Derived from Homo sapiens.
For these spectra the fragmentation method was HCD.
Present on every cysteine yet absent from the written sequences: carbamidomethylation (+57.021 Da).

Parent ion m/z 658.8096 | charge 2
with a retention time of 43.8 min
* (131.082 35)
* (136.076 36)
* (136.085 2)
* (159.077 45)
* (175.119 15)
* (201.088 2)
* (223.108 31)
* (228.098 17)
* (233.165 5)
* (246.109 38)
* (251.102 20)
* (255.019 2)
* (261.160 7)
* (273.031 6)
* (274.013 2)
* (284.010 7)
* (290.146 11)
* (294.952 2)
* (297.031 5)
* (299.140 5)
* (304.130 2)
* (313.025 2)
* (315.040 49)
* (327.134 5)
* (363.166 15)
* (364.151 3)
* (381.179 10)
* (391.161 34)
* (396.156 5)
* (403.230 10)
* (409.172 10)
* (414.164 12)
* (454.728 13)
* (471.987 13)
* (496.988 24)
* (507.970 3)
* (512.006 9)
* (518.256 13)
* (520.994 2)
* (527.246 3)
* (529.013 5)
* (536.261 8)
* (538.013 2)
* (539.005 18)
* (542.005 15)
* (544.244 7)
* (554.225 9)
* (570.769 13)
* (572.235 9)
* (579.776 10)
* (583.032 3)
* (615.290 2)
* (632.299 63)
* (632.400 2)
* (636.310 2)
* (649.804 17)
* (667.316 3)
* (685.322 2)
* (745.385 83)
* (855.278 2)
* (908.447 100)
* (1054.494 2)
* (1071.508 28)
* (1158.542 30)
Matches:
#1 SASYYLNDLDR - 99%
PTMs: none
Molecular formula: C57H85N15O21
Precursor mass error: +0.2 ppm
Matched intensity: 78%
Backbone bonds with an ion: 10 of 10
Protein: Guanine nucleotide-binding protein G(i) subunit alpha-3 (GNAI3, P08754)
Protein positions: 151-161
Species: Homo sapiens
Precursor neutral mass: 1315.605 Da
What each peak is: 131.082 is a2 | 136.076 is immonium Y | 159.077 is b2 | 175.119 is y1 | 223.108 is internal-SY-CO | 228.098 is b3-H2O | 246.109 is b3 | 251.102 is internal-SY | 290.146 is y2 | 299.140 is internal-YY-CO | 327.134 is internal-YY | 381.179 is a4 | 391.161 is b4-H2O | 396.156 is internal-SYY-H2O | 403.230 is y3 | 409.172 is b4 | 414.164 is internal-SYY | 454.728 is y7++ | 518.256 is y4 | 527.246 is internal-SYYL | 536.261 is y8++ | 544.244 is a5 | 554.225 is b5-H2O | 570.769 is y9-H2O++ | 572.235 is b5 | 579.776 is y9++ | 615.290 is y10++ | 632.299 is y5 | 649.804 is parent-H2O++ | 685.322 is b6 | 745.385 is y6 | 908.447 is y7 | 1054.494 is y8-NH3 | 1071.508 is y8 | 1158.542 is y9